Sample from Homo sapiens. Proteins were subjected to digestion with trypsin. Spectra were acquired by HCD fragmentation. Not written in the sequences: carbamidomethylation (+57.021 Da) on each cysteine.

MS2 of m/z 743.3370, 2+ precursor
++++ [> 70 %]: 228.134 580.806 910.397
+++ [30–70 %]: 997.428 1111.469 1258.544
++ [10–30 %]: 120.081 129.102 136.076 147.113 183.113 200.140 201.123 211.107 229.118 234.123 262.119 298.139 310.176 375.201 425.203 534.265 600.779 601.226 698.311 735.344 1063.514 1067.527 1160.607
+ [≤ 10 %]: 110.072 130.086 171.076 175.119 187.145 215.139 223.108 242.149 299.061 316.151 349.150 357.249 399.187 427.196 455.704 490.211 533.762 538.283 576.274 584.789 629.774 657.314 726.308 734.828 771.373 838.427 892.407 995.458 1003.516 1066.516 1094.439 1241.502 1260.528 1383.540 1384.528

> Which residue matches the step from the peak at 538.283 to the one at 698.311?
Measured gap 160.028 versus residue mass 160.031: a match to cysteine (C) with carbamidomethylation.

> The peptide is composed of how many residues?
Number of residues: 12.

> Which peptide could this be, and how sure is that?
LNFNSPDCLDYK
How sure: very high

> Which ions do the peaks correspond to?
120.081 (immonium F), 129.102 (y1-18), 130.086 (y1-17), 136.076 (immonium Y), 147.113 (y1), 200.140 (a2), 201.123 (int. LD-28), 211.107 (b2-17), 228.134 (b2), 229.118 (int. LD), 234.123 (int. NF-28), 262.119 (int. NF), 310.176 (y2), 349.150 (int. FNS), 375.201 (b3), 425.203 (y3), 455.704 (y7^2), 490.211 (y8-18^2), 538.283 (y4), 576.274 (b5), 601.226 (int. PDCLD), 629.774 (y10^2), 698.311 (y5), 734.828 (precursor-17^2), 910.397 (y7), 997.428 (y8), 1094.439 (y9-17), 1111.469 (y9), 1241.502 (y10-17), 1258.544 (y10)

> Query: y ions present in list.
y1, y2, y3, y4, y5, y7, y8, y9 and y10.

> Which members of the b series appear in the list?
b2, b3 and b5.

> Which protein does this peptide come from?
Homeobox protein OTX1 (OTX1, P32242), residues 333 to 344.